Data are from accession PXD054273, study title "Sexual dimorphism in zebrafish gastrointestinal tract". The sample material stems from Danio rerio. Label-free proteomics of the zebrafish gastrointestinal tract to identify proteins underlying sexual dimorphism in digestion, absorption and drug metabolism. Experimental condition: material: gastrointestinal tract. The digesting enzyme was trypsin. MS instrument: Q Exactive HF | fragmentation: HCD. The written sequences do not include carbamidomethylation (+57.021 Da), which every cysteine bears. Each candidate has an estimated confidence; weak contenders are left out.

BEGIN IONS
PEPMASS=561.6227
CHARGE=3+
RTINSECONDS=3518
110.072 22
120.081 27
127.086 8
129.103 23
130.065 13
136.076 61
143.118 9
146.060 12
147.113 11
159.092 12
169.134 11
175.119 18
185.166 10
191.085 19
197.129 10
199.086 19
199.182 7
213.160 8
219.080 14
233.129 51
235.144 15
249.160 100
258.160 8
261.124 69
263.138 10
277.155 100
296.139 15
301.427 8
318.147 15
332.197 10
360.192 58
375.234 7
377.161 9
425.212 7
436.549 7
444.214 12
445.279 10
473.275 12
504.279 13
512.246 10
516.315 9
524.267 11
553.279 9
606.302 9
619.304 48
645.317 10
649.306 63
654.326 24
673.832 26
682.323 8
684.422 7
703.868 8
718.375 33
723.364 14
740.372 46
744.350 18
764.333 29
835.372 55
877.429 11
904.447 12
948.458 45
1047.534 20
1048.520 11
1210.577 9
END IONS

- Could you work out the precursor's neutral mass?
  Computed: 1681.846 Da. Method: (m/z − 1.00728) × 3.

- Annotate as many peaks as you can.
  a2 249.160, b2 277.155, int. PY 261.124, y5 649.306, imm Y 136.076, int. YVP 360.192, y7 835.372, int. PY-CO 233.129, y8 948.458, y6 764.333, y11 2+ 654.326, imm H 110.072, y9 1047.534, y1 175.119, int. YV-CO 235.144, b4 473.275, int. VP-CO 169.134, y9 2+ 524.267, int. VI-CO 185.166, y4 512.246, int. VP 197.129, a4 445.279, int. YV 263.138, y11-H2O 2+ 645.317, y10 1210.577, y12 2+ 703.868, int. VI 213.160, y11 3+ 436.549

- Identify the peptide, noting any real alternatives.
  1. IYVPYVIAN(deam)HYSSR: confident, 99%